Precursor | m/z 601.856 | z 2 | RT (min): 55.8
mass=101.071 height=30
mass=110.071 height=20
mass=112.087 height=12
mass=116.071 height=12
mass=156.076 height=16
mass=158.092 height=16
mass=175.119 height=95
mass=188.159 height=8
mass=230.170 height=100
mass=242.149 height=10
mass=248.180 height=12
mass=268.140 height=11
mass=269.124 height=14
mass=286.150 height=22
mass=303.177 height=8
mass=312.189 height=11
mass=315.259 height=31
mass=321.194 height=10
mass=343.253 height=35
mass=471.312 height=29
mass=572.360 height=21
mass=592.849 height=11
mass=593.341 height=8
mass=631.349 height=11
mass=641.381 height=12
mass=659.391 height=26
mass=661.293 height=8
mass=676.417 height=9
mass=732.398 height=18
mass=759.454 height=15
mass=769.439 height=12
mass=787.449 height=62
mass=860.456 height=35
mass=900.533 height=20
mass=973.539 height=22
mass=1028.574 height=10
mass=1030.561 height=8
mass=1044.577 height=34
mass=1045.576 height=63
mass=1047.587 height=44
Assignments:
- 175.12: y1 +R
- 303.18: y2 +Q
- 631.35: y5 +SQL
- 732.40: y6 +T
- 860.46: y7 +Q
- 343.25: b1 +[TMT6plex]-L
- 471.31: b2 +Q
- 572.36: b3 +T
- 659.39: b4 +S
- 787.45: b5 +Q
- 900.53: b6 +L
- 158.09: y1-NH3
- 286.15: y2-NH3
- 641.38: b4-H2O
- 769.44: b5-H2O
- 315.26: a1
- 759.45: a5
- 592.85: parent-H2O++
- 593.34: parent-NH3++
- 242.15: internal QL
- 101.07: Q immonium
- 112.09: R-NH3 immonium
- 230.17: intact tag
Possible peptides:
  [TMT6plex]-LQTSQLQR (99%)
Modified residues: a TMT 6/10/11-plex tag on the N-terminus; Calculated mass: 1201.6982 Da; Intensity explained: 67%; Backbone bonds with an ion: 7 of 7; Species: Mus musculus; Measured neutral mass: 1201.697 Da

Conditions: The biological source of the sample is Mus musculus. Sample conditions: material: primary lung fibroblasts; tmt channels: control, hypoosmotic, hyperosmotic, low temperature, high temperature (duplicates) mixed in one run. Proteins were cut into peptides with trypsin. Run on Q Exactive, fragmented with HCD.